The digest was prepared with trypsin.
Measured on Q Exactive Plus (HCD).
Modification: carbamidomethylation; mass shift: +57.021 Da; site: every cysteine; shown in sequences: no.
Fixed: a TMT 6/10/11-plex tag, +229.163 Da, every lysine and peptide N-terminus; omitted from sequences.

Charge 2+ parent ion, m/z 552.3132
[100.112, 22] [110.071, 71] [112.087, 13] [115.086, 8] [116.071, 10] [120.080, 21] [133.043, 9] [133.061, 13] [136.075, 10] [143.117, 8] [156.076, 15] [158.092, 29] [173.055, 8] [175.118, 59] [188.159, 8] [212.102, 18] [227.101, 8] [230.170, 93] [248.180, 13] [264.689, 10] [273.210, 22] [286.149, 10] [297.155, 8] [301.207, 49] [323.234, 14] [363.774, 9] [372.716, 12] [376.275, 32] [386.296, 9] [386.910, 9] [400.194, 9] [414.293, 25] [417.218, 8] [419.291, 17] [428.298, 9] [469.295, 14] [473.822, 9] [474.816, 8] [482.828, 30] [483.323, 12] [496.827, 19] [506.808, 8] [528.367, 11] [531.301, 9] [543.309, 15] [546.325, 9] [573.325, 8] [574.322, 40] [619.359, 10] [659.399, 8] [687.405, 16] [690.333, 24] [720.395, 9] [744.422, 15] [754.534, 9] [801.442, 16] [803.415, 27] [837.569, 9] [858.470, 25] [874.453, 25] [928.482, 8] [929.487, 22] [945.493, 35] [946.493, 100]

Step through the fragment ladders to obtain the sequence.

The neutral mass of the precursor (m/z 552.3132, 2+) is 1102.612 Da.

The y-ion series, read from the C-terminus, with a start of 19.018 (water plus a proton):
y1 175.118: +156.100 = R
y ion 417.218: +242.100 = possibly N + Q
y ion 690.333: +273.115 = possibly C(+57.02) + L/I, or S + W
y ion 803.415: +113.082 = L/I
MH+ minus the last y ion: 300.20 = A with the terminal +229.16

b series | from N-terminus | start H+ (1.007):
b1 301.207: +300.200 = A with the terminal +229.16
b2 414.293: +113.086 = L/I
b3 574.322: +160.029 = C(+57.02)
b4 687.405: +113.083 = L/I
b5 744.422: +57.017 = G
b6 801.442: +57.020 = G
b7 858.470: +57.028 = G
How far from the last b ion to MH+ minus water? 227.14 = possibly A + R, or L/I + N, or Q + V

The complement of y 175.118 lies 71.04 from b 858.470: A

Answer: the peptide is AICLGGGAR, with calculated mass 1102.612 Da. The steps do not tell L from I, so the letters chosen there are not shown by the ladders.

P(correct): 99%
Labelled peaks: immonium R-NH3 = 112.09, immonium C(cam) = 133.04, y1-NH3 = 158.09, y1 = 175.12, whole tag = 230.17, a1 = 273.21, y3-NH3 = 286.15, b1 = 301.21, a2 = 386.30, y5-NH3 = 400.19, b2 = 414.29, y5 = 417.22, prec-H2O^2+ = 543.31, a3 = 546.33, b3 = 574.32, b4 = 687.41, y7 = 690.33, b5 = 744.42, b6 = 801.44, y8 = 803.42, b7 = 858.47